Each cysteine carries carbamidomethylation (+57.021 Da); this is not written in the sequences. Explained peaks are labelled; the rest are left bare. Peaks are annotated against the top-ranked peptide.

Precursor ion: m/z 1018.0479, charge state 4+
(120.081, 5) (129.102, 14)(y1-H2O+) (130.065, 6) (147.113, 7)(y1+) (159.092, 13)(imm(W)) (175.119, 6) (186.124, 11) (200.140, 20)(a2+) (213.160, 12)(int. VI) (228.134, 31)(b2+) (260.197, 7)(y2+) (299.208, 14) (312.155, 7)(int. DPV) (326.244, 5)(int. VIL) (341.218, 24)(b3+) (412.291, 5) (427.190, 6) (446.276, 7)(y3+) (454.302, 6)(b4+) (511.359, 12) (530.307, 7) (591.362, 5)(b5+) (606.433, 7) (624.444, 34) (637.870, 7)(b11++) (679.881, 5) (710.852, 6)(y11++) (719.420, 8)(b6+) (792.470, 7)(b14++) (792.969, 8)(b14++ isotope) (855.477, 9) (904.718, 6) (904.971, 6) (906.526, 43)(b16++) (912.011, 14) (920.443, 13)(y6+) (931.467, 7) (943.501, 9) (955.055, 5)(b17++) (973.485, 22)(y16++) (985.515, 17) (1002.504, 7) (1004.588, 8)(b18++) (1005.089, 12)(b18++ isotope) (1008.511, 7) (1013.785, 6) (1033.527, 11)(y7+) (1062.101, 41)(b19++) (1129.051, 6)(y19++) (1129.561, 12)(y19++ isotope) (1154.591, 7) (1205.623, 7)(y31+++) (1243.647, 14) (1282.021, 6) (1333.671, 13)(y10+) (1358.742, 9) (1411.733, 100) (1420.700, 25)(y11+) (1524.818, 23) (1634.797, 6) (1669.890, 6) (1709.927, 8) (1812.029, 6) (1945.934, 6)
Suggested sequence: NILLHQLQSARPVILDPVDPTNNVSGDKICWQWLK with an M+1 precursor
Confidence: highly likely, 90%
Modified residues: only the fixed ones | Molecular formula: C183H291N51O52S | Calculated monoisotopic mass: 4067.1415 Da | Explained intensity: 51% | Bonds covered: 18 of 34 | From protein: 2'-5'-oligoadenylate synthase 2 (OAS2, P29728) | Location: 278-312

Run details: organism=Homo sapiens. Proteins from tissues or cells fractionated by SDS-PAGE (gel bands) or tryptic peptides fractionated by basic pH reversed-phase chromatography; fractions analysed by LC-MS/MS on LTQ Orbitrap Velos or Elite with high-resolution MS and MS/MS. Experimental condition: clinical group: histologically normal; time: adult; material: natural killer cells; extract: basic reversed-phase peptide fractionation; method: basic reversed-phase fractionation, LTQ Orbitrap Elite; fraction: 03. Digestion of the proteins employed trypsin. For these spectra the fragmentation method was HCD.